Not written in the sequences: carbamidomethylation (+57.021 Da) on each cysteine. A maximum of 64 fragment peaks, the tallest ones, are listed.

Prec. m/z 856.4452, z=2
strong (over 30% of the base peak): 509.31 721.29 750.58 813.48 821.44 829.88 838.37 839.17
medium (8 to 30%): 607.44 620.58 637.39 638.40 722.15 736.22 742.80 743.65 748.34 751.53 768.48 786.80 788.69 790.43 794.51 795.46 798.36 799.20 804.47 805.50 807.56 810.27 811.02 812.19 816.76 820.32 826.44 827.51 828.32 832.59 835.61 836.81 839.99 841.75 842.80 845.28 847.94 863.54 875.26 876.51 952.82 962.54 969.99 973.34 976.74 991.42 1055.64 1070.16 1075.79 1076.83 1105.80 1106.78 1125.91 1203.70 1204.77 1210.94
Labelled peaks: y5 = 509.31, y6 +Q = 637.39, y7 +L = 750.58, y8 +L = 863.54, y9 +L = 976.74, y10 +E = 1105.80, b6 = 607.44, b10 = 1075.79, b11 +Q = 1203.70, b10 isotope = 1076.83, b11 isotope = 1204.77
Interpretation: MGAYAIELLLQGYGGR - 90%
Mods: none
Error: -0.3 ppm
Share of listed intensity explained: 17%
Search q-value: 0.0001
Neutral mass: 1710.876 Da
Residues whose order the peaks leave open: M1-I6, G12-R16

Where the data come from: The proteins had been digested by trypsin. These are CID spectra acquired on LTQ Orbitrap Elite. Fragment masses are of low resolution, good to about 0.5 m/z.